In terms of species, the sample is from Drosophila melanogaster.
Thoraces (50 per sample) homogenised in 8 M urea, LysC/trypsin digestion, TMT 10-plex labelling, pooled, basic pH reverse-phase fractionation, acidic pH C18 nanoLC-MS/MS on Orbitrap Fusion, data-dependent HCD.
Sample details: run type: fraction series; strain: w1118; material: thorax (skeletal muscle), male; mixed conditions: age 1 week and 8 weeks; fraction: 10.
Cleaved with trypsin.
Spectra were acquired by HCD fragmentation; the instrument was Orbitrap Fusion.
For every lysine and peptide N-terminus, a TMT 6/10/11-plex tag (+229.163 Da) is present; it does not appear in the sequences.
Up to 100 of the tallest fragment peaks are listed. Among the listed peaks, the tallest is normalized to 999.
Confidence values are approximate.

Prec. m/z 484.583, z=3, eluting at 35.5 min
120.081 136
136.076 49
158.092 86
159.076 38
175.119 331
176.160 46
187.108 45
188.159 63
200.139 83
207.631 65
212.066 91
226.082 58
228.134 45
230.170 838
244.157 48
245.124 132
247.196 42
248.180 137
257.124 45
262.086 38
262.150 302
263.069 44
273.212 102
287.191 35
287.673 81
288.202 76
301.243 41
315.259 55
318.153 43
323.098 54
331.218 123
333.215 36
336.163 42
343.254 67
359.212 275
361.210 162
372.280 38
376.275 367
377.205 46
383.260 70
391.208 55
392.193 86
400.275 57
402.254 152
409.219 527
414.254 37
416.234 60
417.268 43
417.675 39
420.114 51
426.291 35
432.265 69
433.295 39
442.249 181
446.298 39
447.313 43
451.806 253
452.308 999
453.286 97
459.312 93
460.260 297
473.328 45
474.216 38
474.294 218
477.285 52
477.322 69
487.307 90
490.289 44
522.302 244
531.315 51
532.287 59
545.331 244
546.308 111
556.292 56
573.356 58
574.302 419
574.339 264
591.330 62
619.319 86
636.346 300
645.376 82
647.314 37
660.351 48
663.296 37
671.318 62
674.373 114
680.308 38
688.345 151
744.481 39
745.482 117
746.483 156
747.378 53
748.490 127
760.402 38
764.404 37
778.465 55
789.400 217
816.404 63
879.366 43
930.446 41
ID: ETNNQNIFSR - 90%
Modifications: only the fixed ones; Molecular formula: C58[13C]4H99N18[15N]O21; Calculated mass: 1450.7367 Da; Intensity explained: 43%; Bond coverage: 9 of 9; Neutral mass: 1450.727 Da; Residues whose order the peaks leave open: none
Interpreted peaks: 175.119 is y1 | 262.150 is y2 | 409.219 is y3 | 522.302 is y4 | 636.346 is y5 | 764.404 is y6 | 359.212 is b1 | 460.260 is b2 | 574.302 is b3 | 688.345 is b4 | 816.404 is b5 | 930.446 is b6 | 158.092 is y1-NH3 | 245.124 is y2-NH3 | 391.208 is y3-H2O | 392.193 is y3-NH3 | 619.319 is y5-NH3 | 747.378 is y6-NH3 | 442.249 is b2-H2O | 556.292 is b3-H2O | 671.318 is b4-NH3 | 331.218 is a1 | 432.265 is a2 | 546.308 is a3 | 660.351 is a4 | 120.081 is immonium F | 230.170 is cleaved tag